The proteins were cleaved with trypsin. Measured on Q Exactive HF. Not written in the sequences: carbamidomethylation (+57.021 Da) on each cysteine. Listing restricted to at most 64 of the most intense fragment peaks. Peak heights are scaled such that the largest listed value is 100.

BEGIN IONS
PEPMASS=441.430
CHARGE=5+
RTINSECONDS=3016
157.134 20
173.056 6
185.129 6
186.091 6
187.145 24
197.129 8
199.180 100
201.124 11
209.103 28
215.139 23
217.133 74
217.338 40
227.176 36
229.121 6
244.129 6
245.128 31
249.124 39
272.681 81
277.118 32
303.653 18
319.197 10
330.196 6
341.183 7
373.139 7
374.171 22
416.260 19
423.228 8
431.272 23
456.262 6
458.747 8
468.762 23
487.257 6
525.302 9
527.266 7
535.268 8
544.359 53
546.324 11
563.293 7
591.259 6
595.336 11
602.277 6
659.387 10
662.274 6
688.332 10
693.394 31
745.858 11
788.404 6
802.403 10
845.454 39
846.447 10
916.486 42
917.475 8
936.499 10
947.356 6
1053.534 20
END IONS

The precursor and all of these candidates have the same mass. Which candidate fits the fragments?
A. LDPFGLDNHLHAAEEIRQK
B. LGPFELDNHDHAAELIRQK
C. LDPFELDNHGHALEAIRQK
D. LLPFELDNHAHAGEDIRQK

Final answer: D, LLPFELDNHAHAGEDIRQK. Matched b and y ions by option: 4 for A, 3 for B, 5 for C and 14 for D.

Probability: 0.99
Fragment assignments:
* 199.180 = a2
* 272.681 = y4++
* 217.133 = int PF-CO
* 544.359 = y4
* 916.486 = y8
* 249.124 = int FE-CO
* 845.454 = y7
* 227.176 = b2
* 277.118 = int FE
* 245.128 = int PF
* 209.103 = int HA
* 431.272 = y3
* 374.171 = int PFE
* 1053.534 = y9
* 745.858 = y13++
* 201.124 = int LD-CO
* 802.403 = y14++
* 659.387 = y5
* 423.228 = y7++
* 535.268 = y14+++
* 458.747 = y8++
* 373.139 = int AGED
* 330.196 = y5++
* 487.257 = int LPFE
* 229.121 = int LD